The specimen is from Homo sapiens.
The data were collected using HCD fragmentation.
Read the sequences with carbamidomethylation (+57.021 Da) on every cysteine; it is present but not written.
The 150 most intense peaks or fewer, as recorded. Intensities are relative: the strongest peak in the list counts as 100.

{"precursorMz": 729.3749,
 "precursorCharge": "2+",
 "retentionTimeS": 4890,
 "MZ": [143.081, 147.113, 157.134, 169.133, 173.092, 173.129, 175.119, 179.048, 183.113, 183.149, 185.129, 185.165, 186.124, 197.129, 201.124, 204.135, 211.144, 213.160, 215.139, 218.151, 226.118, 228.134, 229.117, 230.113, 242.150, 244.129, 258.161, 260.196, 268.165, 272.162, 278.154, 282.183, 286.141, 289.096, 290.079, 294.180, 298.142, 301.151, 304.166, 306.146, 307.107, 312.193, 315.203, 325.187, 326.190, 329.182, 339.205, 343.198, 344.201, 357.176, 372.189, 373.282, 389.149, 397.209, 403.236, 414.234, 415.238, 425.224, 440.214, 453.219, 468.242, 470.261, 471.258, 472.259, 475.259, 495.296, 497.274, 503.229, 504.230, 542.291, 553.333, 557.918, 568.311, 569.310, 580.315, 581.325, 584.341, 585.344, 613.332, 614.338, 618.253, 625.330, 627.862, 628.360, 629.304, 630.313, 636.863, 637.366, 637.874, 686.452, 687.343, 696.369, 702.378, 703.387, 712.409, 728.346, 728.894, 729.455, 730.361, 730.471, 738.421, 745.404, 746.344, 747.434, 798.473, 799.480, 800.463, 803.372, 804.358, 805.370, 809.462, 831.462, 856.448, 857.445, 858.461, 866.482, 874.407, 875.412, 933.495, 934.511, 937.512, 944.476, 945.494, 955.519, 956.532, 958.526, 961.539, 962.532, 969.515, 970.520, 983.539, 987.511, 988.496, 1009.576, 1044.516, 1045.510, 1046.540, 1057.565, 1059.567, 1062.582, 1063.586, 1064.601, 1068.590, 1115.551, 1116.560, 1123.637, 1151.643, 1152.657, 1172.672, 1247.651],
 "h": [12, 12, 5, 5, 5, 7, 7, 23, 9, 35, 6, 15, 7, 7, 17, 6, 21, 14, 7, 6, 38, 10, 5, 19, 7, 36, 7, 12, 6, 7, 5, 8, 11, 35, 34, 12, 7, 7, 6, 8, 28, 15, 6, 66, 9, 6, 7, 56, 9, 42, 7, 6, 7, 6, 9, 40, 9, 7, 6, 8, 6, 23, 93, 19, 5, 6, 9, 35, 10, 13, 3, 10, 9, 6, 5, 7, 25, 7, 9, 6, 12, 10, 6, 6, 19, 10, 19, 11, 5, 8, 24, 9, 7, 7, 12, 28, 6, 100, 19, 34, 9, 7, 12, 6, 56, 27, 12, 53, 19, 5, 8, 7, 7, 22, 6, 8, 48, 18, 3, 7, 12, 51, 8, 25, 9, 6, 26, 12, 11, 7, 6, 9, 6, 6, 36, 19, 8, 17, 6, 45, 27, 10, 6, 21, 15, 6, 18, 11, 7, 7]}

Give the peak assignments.
  179.05 y(1) +C
  307.11 y(2) +Q
  503.23 y(4) +PV
  618.25 y(5) +D
  746.34 y(6) +K
  803.37 y(7) +G
  874.41 y(8) +A
  1044.52 y(10) +GL
  1115.55 y(11) +A
  143.08 b(1) +(carb)-V
  244.13 b(2) +T
  343.20 b(3) +V
  414.23 b(4) +A
  471.26 b(5) +G
  584.34 b(6) +L
  955.52 b(10)
  1151.64 b(12) +PV
  289.10 y(2)-H2O
  290.08 y(2)-NH3
  389.15 y(3)-NH3
  226.12 b(2)-H2O
  325.19 b(3)-H2O
  937.51 b(10)-H2O
  315.20 a(3)
  157.13 int(LA-CO)
  169.13 int(PV-CO)
  173.13 int(TV-CO)
  183.11 int(TV-H2O)
  185.13 int(LA)
  186.12 int(GK)
  197.13 int(PV)
  201.12 int(TV)
  228.13 int(VQ)
  242.15 int(AGL)
  272.16 int(TVA)
  301.15 int(GKD)
  329.18 int(TVAG)
  372.19 int(AGKD)
  440.21 int(DPVQ)
  326.19 b(3)-H2O isotope
  344.20 b(3) isotope
  415.24 b(4) isotope
  472.26 b(5) isotope
  504.23 y(4) isotope
  585.34 b(6) isotope
  875.41 y(8) isotope
  1045.51 y(10) isotope
  1116.56 y(11) isotope

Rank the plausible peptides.
(carb)-VTVAGLAGKDPVQC, probability 99%